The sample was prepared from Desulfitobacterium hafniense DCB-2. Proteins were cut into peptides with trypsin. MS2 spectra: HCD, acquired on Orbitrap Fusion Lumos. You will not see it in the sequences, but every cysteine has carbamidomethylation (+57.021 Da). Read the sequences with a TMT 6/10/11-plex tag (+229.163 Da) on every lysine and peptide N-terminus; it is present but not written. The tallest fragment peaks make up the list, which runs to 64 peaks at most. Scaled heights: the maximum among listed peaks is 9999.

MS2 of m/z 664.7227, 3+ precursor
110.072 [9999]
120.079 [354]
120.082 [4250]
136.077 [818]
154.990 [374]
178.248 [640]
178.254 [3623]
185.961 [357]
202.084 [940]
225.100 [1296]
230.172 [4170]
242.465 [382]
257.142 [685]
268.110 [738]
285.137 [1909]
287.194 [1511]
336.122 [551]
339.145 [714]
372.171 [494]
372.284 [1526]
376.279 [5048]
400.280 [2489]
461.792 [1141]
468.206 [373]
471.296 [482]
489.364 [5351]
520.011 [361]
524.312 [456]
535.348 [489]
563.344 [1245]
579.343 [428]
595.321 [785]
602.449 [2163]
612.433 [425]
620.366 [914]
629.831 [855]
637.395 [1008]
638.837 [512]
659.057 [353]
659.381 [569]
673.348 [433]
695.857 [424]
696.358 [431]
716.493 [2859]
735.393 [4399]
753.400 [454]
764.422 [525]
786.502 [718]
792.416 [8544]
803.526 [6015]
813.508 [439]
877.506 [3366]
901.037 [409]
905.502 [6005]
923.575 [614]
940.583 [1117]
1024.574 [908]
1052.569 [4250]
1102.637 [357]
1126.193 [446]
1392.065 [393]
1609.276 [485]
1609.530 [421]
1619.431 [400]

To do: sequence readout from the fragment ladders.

The neutral mass is 1991.146 Da for the 3+ precursor at m/z 664.7227.

The y series is read from the C-terminus and starts from water plus a proton (19.018):
y1 376.279: +357.261 = K(+229.16)
y2 489.364: +113.085 = L/I
y3 602.449: +113.085 = L/I
y4 716.493: +114.044 = N
y5 803.526: +87.033 = S
y6 940.583: +137.057 = H
Gap from the last y ion to MH+: 1051.57 = an unresolved gap

b series, reading in from the N-terminus, initial value a proton (1.007):
b1 287.194: +286.187 = G with the terminal +229.16
b2 400.280: +113.086 = L/I
b3 563.344: +163.064 = Y
b4 620.366: +57.022 = G
b5 735.393: +115.027 = D
b6 792.416: +57.023 = G
b7 905.502: +113.086 = L/I
b8 1052.569: +147.067 = F

Match: GIYGDGIFHSNLLK, calculated mass 1991.125 Da. These steps cannot tell L from I.

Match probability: 99%
Fragment assignments:
110.072  imm(H)
120.082  imm(F)
136.077  imm(Y)
202.084  SN internal
225.100  HS internal
230.172  cleaved tag
257.142  FH-CO internal
285.137  FH internal
287.194  b1
336.122  YGD internal
339.145  HSN internal
372.171  FHS internal
372.284  a2
376.279  y1
400.280  b2
461.792  y6-H2O^2
489.364  y2
535.348  a3
563.344  b3
595.321  b9^2
602.449  y3
620.366  b4
629.831  b10-H2O^2
638.837  b10^2
695.857  b11^2
696.358  b11^2 M+1
716.493  y4
735.393  b5
764.422  a6
786.502  y5-NH3
792.416  b6
803.526  y5
877.506  a7
905.502  b7
940.583  y6
1024.574  a8
1052.569  b8